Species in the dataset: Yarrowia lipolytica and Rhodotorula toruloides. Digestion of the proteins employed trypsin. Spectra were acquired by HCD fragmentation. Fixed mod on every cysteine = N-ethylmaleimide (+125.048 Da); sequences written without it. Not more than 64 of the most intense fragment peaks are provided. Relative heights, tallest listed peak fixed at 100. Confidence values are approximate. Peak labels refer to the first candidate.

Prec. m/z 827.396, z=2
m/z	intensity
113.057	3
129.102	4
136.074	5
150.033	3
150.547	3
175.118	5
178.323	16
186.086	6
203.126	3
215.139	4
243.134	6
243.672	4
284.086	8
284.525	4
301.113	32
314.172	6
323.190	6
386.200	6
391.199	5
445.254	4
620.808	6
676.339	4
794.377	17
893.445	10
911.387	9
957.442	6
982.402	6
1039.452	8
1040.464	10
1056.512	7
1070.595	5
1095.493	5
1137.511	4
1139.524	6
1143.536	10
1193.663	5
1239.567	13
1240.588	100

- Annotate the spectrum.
  136.074: imm Y, 175.118: y1, 186.086: b2, 284.086: b3-NH3, 301.113: b3, 445.254: y5, 620.808: y12++, 794.377: y8, 893.445: y9, 1056.512: y10, 1143.536: y11, 1240.588: y12

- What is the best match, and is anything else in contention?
  GQDLPSYVSFDAAAGR [99%]

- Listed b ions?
  b2 and b3.